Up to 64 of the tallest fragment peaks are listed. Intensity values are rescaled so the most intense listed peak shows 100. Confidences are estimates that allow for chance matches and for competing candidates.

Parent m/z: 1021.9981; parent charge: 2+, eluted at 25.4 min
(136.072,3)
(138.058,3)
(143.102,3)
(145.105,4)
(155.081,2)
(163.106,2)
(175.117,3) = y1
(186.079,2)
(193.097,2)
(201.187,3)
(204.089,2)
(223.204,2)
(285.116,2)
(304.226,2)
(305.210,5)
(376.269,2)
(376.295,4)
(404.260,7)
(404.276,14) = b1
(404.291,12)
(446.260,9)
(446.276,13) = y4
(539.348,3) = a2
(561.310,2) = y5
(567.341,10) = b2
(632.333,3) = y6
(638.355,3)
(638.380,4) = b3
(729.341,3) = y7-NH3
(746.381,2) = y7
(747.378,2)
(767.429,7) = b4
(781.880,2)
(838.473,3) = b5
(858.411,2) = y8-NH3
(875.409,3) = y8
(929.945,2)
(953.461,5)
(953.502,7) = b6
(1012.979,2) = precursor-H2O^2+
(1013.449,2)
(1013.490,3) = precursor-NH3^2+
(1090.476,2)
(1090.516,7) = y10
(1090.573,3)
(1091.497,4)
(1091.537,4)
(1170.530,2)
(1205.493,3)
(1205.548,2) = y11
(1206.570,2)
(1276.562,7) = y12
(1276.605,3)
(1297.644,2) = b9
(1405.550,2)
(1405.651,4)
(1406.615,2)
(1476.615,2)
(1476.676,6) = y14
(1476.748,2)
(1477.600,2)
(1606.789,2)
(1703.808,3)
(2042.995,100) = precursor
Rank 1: (+304.21)-VYAEADSQENADSLAR
Probability: 0.99
Could also be: none in contention
Error: -2.1 ppm; Bond coverage: 12 of 15; Organism: Felis catus; Observed mass: 2041.982 Da

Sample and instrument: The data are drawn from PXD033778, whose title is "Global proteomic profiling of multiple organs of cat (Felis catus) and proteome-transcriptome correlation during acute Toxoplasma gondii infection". Organism(s): Felis catus. Sample conditions: time: 7 days post-infection. Peptides were generated by digestion with trypsin. MS instrument: TripleTOF 5600.